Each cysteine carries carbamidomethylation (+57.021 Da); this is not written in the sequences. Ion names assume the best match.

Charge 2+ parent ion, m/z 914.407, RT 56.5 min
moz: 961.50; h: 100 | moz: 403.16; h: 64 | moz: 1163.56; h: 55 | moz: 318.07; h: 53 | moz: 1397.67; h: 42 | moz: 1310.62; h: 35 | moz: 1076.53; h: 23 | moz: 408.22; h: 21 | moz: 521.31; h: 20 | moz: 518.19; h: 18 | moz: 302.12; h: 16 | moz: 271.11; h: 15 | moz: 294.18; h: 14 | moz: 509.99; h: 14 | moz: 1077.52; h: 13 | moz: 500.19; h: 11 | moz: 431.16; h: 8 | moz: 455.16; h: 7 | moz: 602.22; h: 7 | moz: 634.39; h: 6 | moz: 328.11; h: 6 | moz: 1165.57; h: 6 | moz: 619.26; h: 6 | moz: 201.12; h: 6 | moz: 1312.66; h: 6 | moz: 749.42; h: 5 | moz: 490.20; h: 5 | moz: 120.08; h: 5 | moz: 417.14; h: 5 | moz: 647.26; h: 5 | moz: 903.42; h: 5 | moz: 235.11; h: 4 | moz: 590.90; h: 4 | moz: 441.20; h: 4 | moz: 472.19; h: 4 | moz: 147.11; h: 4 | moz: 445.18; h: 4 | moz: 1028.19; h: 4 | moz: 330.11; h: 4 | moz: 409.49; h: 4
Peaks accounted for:
147.11: y1
294.18: y2
408.22: y3
521.31: y4
634.39: y5
749.42: y6
961.50: y8
1076.53: y9
1163.56: y10
1310.62: y11
1397.67: y12
318.07: b2
431.16: b3
518.19: b4
403.16: a3
490.20: a4
201.12: internal IS
235.11: internal SF
328.11: internal DPD
441.20: internal PDDL
120.08: imm(F)
Peptide: (ac)-CDISFSDPDDLLNFK
Match probability: 0.99
Modified residues: acetylation on the N-terminus
Molecular formula: C80H118N18O29S
Calculated monoisotopic mass: 1826.8033 Da
Taxon: Homo sapiens
Neutral mass: 1826.799 Da
Order taken from the database: C1-D2, P8-D9

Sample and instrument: Origin (species): Homo sapiens. How were the ions fragmented? By HCD.